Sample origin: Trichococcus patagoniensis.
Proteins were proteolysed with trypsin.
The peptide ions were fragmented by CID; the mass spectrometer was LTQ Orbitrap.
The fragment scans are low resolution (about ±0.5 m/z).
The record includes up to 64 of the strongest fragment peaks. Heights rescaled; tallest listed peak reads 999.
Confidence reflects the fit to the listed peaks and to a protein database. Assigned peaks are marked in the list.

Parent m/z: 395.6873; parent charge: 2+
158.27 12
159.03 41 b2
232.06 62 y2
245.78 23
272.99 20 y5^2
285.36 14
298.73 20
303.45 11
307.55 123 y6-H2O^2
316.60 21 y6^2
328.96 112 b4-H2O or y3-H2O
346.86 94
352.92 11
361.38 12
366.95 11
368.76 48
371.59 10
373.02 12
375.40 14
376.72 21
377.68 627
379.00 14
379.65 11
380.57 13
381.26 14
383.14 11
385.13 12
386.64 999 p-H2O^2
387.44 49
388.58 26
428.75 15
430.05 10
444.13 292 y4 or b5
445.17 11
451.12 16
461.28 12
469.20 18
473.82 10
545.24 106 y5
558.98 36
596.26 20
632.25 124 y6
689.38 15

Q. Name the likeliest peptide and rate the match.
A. TGSTPDGR (0.99)

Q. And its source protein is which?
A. Formate acetyltransferase (C8U37_10827, A0A2T5IKY9), residues 604 to 611.

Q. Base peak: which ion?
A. m/z: 386.64 | Ion: p-H2O^2 | Description: the whole peptide after loss of water